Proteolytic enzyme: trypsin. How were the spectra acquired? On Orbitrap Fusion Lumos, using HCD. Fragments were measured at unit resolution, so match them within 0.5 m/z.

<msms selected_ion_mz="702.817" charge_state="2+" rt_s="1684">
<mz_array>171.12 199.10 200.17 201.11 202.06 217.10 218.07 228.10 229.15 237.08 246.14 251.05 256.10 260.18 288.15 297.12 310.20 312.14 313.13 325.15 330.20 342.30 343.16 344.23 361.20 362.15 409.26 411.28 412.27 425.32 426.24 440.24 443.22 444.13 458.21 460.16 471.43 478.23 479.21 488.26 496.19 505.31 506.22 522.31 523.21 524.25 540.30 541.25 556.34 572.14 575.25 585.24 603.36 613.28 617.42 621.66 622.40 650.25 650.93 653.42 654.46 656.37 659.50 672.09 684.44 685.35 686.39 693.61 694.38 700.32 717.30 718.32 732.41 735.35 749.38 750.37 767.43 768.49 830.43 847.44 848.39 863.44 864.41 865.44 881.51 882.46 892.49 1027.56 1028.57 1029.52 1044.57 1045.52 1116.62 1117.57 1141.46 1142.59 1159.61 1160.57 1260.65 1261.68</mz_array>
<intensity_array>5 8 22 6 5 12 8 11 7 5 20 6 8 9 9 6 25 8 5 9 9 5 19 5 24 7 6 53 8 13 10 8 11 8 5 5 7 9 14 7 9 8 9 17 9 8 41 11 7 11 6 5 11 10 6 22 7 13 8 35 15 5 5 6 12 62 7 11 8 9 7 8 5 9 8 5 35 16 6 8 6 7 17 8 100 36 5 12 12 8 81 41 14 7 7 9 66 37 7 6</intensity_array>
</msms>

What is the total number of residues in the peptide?
12 residues long.

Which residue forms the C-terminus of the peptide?
It is lysine (K).

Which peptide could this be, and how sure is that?
SGTDYNNLETYK (0.99)

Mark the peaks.
228.10: b3-18
246.14: b3
310.20: y2
343.16: b4-18
361.20: b4
362.15: b4 M+1
411.28: y3
412.27: y3 M+1
496.19: a5
506.22: b5-18
522.31: y4-18
524.25: b5
540.30: y4
541.25: y4 M+1
653.42: y5
654.46: y5 M+1
659.50: y11^2
735.35: b7-17
749.38: y6-18
767.43: y6
768.49: y6 M+1
847.44: b8-18
863.44: y7-18
881.51: y7
882.46: y7 M+1
1027.56: y8-17
1044.57: y8
1045.52: y8 M+1
1142.59: y9-17
1159.61: y9
1160.57: y9 M+1
1260.65: y10
1261.68: y10 M+1

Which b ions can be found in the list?
b3, b4 and b5.